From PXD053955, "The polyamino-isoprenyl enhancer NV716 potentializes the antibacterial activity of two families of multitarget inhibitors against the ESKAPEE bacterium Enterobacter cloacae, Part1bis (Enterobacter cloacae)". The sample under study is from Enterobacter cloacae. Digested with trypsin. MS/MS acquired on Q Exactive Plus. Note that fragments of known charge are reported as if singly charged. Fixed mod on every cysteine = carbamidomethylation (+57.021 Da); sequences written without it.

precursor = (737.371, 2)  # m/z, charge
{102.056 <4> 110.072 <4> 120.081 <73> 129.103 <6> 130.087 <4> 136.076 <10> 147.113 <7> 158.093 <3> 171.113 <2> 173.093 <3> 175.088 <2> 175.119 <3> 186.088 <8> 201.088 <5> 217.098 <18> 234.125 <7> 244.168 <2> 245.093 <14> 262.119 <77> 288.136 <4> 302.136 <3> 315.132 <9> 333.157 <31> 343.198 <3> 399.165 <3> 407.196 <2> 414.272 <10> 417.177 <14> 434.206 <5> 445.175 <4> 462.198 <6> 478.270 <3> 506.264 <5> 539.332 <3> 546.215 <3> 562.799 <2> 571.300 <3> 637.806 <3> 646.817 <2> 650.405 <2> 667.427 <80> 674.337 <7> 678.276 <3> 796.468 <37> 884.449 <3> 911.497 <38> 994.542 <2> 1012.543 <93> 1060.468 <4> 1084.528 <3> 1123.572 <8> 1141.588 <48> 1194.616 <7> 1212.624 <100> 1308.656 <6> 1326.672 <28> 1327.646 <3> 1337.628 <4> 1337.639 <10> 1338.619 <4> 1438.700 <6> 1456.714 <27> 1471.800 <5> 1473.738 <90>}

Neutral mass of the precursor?
(m/z − 1.00728) × 2 = 1472.727 Da.

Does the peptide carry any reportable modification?
None.

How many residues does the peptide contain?
A total of 13 residues.

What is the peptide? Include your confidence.
FNAETDEPRPGLK
Probability: 99%
Lower-ranked matches: n/a

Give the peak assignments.
immonium E at 102.056 | immonium F at 120.081 | y(1)-H2O at 129.103 | y(1)-NH3 at 130.087 | y(1) at 147.113 | int(NA-CO) at 158.093 | int(GL) at 171.113 | int(AE-CO) at 173.093 | int(NA) at 186.088 | int(AE) at 201.088 | a(2) at 234.125 | b(2)-NH3 at 245.093 | b(2) at 262.119 | int(AET) at 302.136 | int(NAE) at 315.132 | b(3) at 333.157 | y(4) at 414.272 | a(4) at 434.206 | b(4)-NH3 at 445.175 | b(4) at 462.198 | b(5)-NH3 at 546.215 | y(10)^2 at 571.300 | y(6)-NH3 at 650.405 | y(6) at 667.427 | b(6) at 678.276 | y(7) at 796.468 | y(8) at 911.497 | y(9)-H2O at 994.542 | y(9) at 1012.543 | b(9) at 1060.468 | y(10)-H2O at 1123.572 | y(10) at 1141.588 | y(11)-H2O at 1194.616 | y(11) at 1212.624 | y(12)-H2O at 1308.656 | y(12) at 1326.672 | p at 1473.738

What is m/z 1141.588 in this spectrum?
m/z 1141.588 is due to y(10), that is, the last 10 residues (ETDEPRPGLK), charge 1+.

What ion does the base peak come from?
The peak at m/z 1212.624 comes from y(11), that is, the last 11 residues (AETDEPRPGLK), charge 1+.

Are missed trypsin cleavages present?
Count: 0.